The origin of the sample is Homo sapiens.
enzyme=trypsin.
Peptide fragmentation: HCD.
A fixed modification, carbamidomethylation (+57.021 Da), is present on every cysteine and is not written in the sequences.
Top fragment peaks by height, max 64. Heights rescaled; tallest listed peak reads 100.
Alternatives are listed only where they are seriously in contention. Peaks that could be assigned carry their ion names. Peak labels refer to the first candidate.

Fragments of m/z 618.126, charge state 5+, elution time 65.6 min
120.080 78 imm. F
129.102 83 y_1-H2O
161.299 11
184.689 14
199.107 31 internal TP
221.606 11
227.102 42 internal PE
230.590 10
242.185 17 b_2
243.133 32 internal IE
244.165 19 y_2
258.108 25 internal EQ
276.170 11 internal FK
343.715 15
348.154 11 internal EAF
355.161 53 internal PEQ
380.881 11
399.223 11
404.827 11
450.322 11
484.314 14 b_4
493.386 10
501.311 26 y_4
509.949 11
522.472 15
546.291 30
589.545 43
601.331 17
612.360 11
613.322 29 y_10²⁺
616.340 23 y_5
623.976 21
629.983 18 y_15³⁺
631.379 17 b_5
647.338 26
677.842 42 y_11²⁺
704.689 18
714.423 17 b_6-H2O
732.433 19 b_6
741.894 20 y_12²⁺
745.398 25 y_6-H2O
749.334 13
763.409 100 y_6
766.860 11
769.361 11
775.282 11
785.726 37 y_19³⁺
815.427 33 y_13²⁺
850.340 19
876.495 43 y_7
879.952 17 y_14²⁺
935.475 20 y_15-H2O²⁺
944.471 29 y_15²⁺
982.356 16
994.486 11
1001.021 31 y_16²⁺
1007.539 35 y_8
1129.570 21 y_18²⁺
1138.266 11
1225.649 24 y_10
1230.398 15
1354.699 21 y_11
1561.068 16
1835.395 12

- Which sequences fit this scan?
  IKIEFTPEQIEEFKEAFMLFDRTPK
Assignment confidence: confident

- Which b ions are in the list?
  b2, b4, b5 and b6.

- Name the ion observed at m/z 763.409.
  Peak m/z 763.409 -> y_6: the last 6 residues (FDRTPK), charge 1+.

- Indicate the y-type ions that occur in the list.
  y2, y4, y5, y6, y7, y8, y10, y11, y12, y13, y14, y15, y16, y18 and y19.

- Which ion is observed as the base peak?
  m/z 763.409 is labelled y_6, which refers to the last 6 residues (FDRTPK), charge 1+.